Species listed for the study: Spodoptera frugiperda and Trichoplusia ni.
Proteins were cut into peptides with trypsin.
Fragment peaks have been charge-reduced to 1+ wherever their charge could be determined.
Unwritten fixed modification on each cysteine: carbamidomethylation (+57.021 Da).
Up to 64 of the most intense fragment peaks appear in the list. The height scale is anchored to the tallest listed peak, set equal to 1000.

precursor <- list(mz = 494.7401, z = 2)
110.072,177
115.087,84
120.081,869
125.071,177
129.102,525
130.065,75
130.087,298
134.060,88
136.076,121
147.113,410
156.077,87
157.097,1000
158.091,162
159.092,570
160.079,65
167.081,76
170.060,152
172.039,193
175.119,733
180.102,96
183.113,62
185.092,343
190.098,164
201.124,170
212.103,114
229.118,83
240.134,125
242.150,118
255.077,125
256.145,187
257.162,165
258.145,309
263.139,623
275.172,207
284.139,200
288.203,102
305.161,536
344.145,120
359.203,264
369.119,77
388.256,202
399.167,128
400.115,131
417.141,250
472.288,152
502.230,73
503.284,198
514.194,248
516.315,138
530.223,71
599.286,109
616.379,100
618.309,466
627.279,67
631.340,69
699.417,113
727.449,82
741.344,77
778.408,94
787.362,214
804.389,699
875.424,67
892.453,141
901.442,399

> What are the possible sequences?
SPWDDLQK
P(correct): 0.99
Lower-ranked matches: none in contention

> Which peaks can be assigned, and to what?
y1-H2O 129.102, y1-NH3 130.087, y1 147.113, a2 157.097, imm(W) 159.092, b2-H2O 167.081, b2 185.092, y2-H2O 257.162, y2-NH3 258.145, y2 275.172, internal-DDL 344.145, y3 388.256, internal-PWD 399.167, internal-WDD 417.141, y4 503.284, internal-PWDD 514.194, internal-WDDL 530.223, y5 618.309, internal-PWDDL 627.279, y6-NH3 787.362, y6 804.389, y7 901.442

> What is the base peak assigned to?
m/z 157.097 represents a2, namely the first 2 residues (SP), charge 1+, minus CO.

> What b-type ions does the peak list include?
b2.